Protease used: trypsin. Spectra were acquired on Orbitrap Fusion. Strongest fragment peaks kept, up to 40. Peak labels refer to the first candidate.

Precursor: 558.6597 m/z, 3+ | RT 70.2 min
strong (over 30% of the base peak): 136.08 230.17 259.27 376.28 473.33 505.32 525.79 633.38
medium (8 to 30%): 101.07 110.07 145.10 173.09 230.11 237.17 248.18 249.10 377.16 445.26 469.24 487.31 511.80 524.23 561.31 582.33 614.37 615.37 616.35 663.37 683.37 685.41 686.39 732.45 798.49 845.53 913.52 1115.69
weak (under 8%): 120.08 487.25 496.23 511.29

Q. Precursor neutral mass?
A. (m/z − 1.00728) × 3 = 1672.957 Da.

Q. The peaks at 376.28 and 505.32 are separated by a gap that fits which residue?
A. The spacing comes out at 129.04. That corresponds to glutamate (E), residue mass 129.04.

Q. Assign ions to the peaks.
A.
mz,ion
101.07,Q immonium
145.10,a2
173.09,b2
230.11,b3
230.17,tag ion
376.28,y1
469.24,b6-18
487.25,b6
487.31,y2-18
505.32,y2
582.33,b7-18
615.37,y3-18
616.35,y3-17
633.38,y3
683.37,b8-18
732.45,y4
845.53,y5

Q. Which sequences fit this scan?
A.
1) TAGASVLTQLVQEK[TMT6plex] (almost certain, 99%)

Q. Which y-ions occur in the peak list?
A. y1, y2, y3, y4 and y5.

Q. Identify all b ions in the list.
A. b2, b3 and b6.

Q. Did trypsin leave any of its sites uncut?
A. None were missed.